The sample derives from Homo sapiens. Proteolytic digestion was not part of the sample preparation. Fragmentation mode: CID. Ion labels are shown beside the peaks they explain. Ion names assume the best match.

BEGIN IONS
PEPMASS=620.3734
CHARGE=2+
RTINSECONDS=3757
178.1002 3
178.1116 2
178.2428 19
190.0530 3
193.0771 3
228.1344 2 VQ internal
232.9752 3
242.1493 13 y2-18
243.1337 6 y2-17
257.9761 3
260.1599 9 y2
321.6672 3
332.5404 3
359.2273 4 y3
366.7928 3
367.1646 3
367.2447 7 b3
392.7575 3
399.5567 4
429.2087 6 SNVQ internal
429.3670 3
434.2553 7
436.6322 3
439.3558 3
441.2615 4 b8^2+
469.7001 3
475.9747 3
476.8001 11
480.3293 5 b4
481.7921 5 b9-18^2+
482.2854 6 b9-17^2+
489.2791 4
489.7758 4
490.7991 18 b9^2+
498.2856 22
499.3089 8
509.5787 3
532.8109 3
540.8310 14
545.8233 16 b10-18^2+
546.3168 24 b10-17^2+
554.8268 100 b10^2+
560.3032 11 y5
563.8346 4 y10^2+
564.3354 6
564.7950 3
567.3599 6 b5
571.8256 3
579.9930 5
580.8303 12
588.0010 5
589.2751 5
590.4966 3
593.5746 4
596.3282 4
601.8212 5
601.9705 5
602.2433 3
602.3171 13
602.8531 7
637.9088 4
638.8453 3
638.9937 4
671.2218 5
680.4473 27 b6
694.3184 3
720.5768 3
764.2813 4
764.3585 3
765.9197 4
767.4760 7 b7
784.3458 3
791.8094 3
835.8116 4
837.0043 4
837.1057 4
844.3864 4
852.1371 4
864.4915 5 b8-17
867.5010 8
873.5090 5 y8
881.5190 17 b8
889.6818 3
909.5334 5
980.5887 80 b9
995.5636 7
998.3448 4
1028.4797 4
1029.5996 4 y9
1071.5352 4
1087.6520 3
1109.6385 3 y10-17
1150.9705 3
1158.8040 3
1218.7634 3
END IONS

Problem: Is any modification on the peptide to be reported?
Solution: No, none.

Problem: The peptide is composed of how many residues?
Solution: 11 residues in total.

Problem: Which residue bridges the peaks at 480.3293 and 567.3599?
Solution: Spacing 87.0306 -> serine (S), residue mass 87.0320.

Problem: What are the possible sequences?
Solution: {"IPRISISNVQL": "almost certain, 99%"}

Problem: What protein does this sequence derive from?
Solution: Importin-13 (IPO13, O94829), residues 495 to 505.

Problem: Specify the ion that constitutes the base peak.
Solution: Identity of m/z 554.8268: b10^2+ - the first 10 residues (IPRISISNVQ), charge 2+.